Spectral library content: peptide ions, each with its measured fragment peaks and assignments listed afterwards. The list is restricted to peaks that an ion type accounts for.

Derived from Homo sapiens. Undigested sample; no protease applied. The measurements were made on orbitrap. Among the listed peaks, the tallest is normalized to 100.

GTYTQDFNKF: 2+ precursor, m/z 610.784
87.056(1.6%) <immonium N>
120.081(26.0%) <immonium F>
131.082(16.8%) <a_2>
136.076(100.0%) <immonium Y>
159.077(12.5%) <b_2>
166.087(12.3%) <y_1>
230.113(1.5%) <internal-TQ>
237.123(11.4%) <internal-TY-CO>
243.146(7.7%) <internal-NK>
244.093(1.7%) <internal-QD>
247.107(4.0%) <internal-TY-H2O>
263.103(1.6%) <internal-DF>
265.119(9.7%) <internal-TY>
294.181(10.0%) <y_2>
304.129(15.5%) <b_3-H2O>
345.141(6.0%) <internal-TQD>
391.196(1.9%) <y_3-NH3>
405.176(1.9%) <b_4-H2O>
408.224(6.1%) <y_3>
523.232(3.3%) <y_8-NH3^2>
555.292(2.9%) <y_4>
670.319(11.6%) <y_5>
780.366(2.4%) <y_6-H2O>
781.355(10.6%) <y_6-NH3>
798.380(5.0%) <y_6>
882.398(2.0%) <y_7-NH3>
899.425(28.6%) <y_7>
1062.487(6.4%) <y_8>
Probability: 0.99

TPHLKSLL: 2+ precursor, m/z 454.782
70.066(13.6%) <immonium P>
74.061(4.6%) <a_1>
84.081(4.9%) <immonium K-NH3>
86.097(77.0%) <immonium L/I>
110.072(23.1%) <immonium H>
132.102(20.8%) <y_1>
171.113(7.7%) <a_2>
199.108(7.9%) <b_2>
336.167(4.7%) <b_3>
460.314(4.0%) <y_4>
573.397(6.8%) <y_5>
710.454(100.0%) <y_6>
807.506(29.5%) <y_7>
Probability: 0.99

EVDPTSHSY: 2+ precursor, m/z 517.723
72.082(8.6%) <immonium V>
84.045(4.9%) <immonium E-H2O>
88.040(7.4%) <immonium D>
102.055(4.3%) <a_1>
110.072(6.3%) <immonium H>
136.076(6.5%) <immonium Y>
182.082(6.2%) <y_1>
189.087(6.7%) <internal-TS>
199.108(5.2%) <internal-PT>
201.124(36.1%) <a_2>
211.108(19.0%) <b_2-H2O>
225.099(5.3%) <internal-SH>
229.119(5.9%) <b_2>
269.113(3.4%) <y_2>
326.134(7.7%) <b_3-H2O>
337.152(3.7%) <y_6-H2O^2>
403.671(3.3%) <y_7^2>
406.173(6.2%) <y_3>
423.198(3.4%) <internal-PTSH>
493.205(6.5%) <y_4>
510.231(4.8%) <internal-PTSHS>
576.240(3.1%) <y_5-H2O>
594.252(15.1%) <y_5>
673.294(8.2%) <y_6-H2O>
691.305(100.0%) <y_6>
806.331(20.3%) <y_7>
Probability: 0.99